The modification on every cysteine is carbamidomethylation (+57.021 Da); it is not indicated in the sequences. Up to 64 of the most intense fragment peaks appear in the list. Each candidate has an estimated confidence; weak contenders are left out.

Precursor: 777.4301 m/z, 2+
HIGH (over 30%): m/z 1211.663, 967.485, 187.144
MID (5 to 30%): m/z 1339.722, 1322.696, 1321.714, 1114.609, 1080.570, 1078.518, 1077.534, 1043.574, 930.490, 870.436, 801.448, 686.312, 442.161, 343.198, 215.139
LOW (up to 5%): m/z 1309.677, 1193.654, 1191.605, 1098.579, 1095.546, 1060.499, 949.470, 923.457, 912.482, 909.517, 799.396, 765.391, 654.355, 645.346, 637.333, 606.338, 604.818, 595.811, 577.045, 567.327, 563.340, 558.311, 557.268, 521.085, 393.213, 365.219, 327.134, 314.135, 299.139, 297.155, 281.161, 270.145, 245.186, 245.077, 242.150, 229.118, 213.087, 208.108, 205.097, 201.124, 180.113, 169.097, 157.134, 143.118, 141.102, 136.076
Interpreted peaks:
  141.102 internal PA-CO
  169.097 internal PA
  187.144 a2
  201.124 internal DL-CO
  215.139 b2
  229.118 internal DL
  242.150 internal IQ
  245.186 y2
  297.155 internal QPA
  314.135 internal PTD
  343.198 b3
  558.311 y5
  567.327 internal PAIER
  606.338 y11^2
  645.346 y6
  654.355 internal PAIERS
  801.448 y7
  909.517 b8
  912.482 y8-H2O
  930.490 y8
  1043.574 y9
  1114.609 y10
  1193.654 y11-H2O
  1211.663 y11
  1309.677 b12
  1321.714 y12-H2O
  1322.696 y12-NH3
  1339.722 y12
Proposed peptide: TIQPAIERSPTDLL, almost certain, 98%
Chemical formula: C68H116N18O23
Calculated monoisotopic mass: 1552.8461 Da
Mass error: -0.3 ppm
Explained intensity: 63%
Neutral mass: 1552.846 Da
Residues whose order the peaks leave open: T1-I2, P10-D12

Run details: Source organism: Caenorhabditis elegans. Sample conditions: strain: syp-4::ha(ie29); gfp::cosa-1(meIs8); genotype: HA-tagged SYP-4, GFP-tagged COSA-1; material: meiotic nuclei from germline; time: young adult (48 hours after L1); medium: peptone-enriched nematode growth medium with E. coli OP50; treatment: bait: anti-HA antibody (SYP-4::HA); extract: anti-HA immunoprecipitation, in-gel digestion. Proteins were subjected to digestion with chymotrypsin.